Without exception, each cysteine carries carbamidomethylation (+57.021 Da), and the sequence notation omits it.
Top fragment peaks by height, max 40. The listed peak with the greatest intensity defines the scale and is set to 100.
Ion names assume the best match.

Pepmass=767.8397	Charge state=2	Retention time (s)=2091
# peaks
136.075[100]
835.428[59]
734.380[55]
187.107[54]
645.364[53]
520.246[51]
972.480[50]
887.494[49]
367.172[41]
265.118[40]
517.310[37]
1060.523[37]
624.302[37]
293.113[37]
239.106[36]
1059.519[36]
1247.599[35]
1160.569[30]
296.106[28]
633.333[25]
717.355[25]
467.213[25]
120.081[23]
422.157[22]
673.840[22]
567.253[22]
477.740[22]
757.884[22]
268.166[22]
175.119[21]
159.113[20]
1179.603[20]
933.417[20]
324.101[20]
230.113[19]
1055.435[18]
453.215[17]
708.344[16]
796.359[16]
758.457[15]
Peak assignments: 1055.435 -> y8, 230.113 -> b2 +TQ, 367.172 -> b3 +H, 796.359 -> b7, 933.417 -> b8 +H, 467.213 -> b8²⁺, 120.081 -> immonium F, 136.075 -> immonium Y
Peptide call: TQHLSNDHICYF, 75%
Measured neutral mass: 1533.665 Da

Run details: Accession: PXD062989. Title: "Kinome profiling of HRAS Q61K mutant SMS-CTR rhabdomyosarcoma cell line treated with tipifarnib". The sample under study is from Homo sapiens. The sample: strain: SMS-CTR; material: rhabdomyosarcoma cell line; genotype: HRAS Q61K mutant; extract: multiplexed kinase inhibitor bead enrichment. Proteolysis: trypsin. The spectra come from Q Exactive HF, and fragmentation was by HCD.